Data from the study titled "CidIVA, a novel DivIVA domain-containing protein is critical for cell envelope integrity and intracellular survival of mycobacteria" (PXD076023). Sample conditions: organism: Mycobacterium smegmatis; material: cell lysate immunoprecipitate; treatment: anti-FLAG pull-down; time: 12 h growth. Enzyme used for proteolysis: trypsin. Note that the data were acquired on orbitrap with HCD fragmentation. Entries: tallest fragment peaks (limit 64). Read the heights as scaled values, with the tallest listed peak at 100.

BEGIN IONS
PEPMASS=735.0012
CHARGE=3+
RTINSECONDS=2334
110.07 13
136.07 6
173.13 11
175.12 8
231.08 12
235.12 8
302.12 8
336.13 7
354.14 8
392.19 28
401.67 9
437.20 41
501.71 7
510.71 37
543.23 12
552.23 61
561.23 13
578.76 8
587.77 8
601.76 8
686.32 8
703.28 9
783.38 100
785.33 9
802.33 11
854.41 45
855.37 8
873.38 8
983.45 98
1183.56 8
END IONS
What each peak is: 110.07 immonium H, 136.07 immonium Y, 175.12 y1, 235.12 internal-HP, 336.13 b3-H2O, 354.14 b3, 392.19 y6^2, 401.67 b7^2, 437.20 b8^2, 501.71 b9-H2O^2, 510.71 b9^2, 552.23 b10-H2O^2, 561.23 b10^2, 601.76 b11-H2O^2, 686.32 y5, 703.28 b6, 783.38 y6, 802.33 b7, 854.41 y7, 855.37 b8-H2O, 873.38 b8, 983.45 y8, 1183.56 y10
Top candidate: ESHPHDVAM[+15.9949]TVEAPNYYAR
How sure: 0.99
Other candidates: none
Mods: oxidation on M9
Matched intensity: 89%
Bond coverage: 11 of 18
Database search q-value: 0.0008
Neutral mass: 2201.982 Da
Residues the ladder does not order: E1-H3, P4-D6, N15-A18